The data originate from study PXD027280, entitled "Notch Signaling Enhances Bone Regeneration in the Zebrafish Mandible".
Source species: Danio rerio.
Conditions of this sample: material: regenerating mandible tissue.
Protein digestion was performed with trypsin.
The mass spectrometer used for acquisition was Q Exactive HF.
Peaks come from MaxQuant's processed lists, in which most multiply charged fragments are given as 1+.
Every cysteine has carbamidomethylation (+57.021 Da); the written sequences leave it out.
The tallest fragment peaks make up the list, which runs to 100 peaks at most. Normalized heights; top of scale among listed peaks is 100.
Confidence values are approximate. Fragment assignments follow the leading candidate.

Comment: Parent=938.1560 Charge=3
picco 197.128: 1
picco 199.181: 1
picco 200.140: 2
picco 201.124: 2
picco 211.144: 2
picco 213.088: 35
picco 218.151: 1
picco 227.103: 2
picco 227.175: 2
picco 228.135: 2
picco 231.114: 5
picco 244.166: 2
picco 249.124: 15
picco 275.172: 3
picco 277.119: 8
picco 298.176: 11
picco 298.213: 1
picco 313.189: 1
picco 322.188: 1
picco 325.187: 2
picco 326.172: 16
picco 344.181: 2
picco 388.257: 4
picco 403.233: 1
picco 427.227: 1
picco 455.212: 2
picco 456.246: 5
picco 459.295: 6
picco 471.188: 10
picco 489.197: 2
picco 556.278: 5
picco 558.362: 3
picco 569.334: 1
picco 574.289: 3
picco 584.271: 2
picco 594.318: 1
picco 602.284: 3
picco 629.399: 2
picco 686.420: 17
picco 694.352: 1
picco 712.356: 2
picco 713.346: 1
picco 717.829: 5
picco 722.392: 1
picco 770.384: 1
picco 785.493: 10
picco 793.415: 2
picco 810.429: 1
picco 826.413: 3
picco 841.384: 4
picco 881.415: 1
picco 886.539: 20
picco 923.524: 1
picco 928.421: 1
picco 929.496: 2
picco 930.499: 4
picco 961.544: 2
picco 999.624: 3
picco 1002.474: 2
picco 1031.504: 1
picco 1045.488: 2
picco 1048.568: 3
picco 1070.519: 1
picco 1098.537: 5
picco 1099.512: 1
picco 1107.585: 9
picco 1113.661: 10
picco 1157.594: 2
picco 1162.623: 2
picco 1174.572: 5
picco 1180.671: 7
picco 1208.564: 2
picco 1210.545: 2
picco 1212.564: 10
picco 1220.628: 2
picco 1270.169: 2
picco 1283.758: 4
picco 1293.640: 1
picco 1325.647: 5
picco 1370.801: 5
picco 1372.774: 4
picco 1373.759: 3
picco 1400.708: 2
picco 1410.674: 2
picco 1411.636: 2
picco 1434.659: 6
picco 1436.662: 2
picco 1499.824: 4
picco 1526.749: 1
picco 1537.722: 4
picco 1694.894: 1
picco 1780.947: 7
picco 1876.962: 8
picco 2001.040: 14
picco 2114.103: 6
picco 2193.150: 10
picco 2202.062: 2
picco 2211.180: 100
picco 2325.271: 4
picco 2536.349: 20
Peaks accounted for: y2 +AK (218.151), y3 +G (275.172), y4 +L (388.257), y5 +A (459.295), y6 +V (558.362), y7 +A (629.399), y8 +G (686.420), y9 +V (785.493), y10 +T (886.539), y11 +I (999.624), y12 +N (1113.661), y14 +GI (1283.758), y15 +S (1370.801), y16 +E (1499.824), y19 +SGH (1780.947), y21 +GY (2001.040), y22 +I (2114.103), y23 +P (2211.180), y24 2+ +I (1162.623), y26 +PD (2536.349), b2 +EF (277.119), b4 +PD (489.197), b5 +I (602.284), y2-H2O (200.140), y2-NH3 (201.124), y17-NH3 2+ (810.429), y22-H2O 2+ (1048.568), y23-H2O (2193.150), b4-H2O (471.188), b5-H2O (584.271), b16-H2O 2+ (841.384), a2 (249.124), a5 (574.289), internal-IP (211.144), internal-PD (213.088), internal-IN (228.135), internal-ALGA (313.189), internal-PDI (326.172)
Best candidate: EFPDIPIGYSGHESGINITVGAVALGAK, 0.99
Modifications: none; Monoisotopic mass: 2811.4443 Da; Precursor error: +0.7 ppm; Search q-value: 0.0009; Residues the ladder does not order: E1-F2, P3-D4, G8-Y9, S10-H12, G15-I16, A27-K28